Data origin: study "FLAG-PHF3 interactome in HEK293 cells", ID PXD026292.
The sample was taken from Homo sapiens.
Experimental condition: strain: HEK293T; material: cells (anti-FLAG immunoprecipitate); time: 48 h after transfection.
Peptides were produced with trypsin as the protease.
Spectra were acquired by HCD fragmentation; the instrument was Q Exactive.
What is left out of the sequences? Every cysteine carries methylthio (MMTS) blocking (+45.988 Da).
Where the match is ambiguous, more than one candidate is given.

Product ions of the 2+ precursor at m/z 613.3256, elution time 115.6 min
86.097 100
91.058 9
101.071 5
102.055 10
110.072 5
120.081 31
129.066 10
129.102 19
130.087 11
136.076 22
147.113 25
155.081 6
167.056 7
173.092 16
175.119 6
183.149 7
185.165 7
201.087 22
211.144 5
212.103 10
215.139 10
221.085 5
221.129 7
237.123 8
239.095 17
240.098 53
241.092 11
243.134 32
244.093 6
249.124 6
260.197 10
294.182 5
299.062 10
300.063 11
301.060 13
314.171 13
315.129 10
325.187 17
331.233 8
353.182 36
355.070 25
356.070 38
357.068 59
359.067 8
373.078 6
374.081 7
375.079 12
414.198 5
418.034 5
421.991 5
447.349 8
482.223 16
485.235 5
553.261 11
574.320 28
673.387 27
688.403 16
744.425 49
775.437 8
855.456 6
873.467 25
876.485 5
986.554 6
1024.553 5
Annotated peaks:
86.097: imm(L/I)
101.071: imm(Q)
102.055: imm(E)
129.102: y1-H2O
130.087: y1-NH3
147.113: y1
173.092: internal EA-CO
201.087: internal EA
212.103: a2
215.139: internal LE-CO
240.098: b2
243.134: internal LE
244.093: internal NE
260.197: y2
314.171: internal LEA
315.129: internal NEA
325.187: a3
331.233: y3
353.182: b3
414.198: internal EAVN
482.223: b4
553.261: b5
574.320: y5
673.387: y6
744.425: y7
855.456: y8-H2O
873.467: y8
986.554: y9
Assignment: [-17.0265]-QQLEAVNEAIK
Assignment confidence: 99%
Calculated monoisotopic mass: 1224.6350 Da; Error: +1.3 ppm; Matched intensity: 58%; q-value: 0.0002; Source protein: Structural maintenance of chromosomes protein 2 (SMC2, O95347); Residues the ladder does not order: Q1-Q2, N7-E8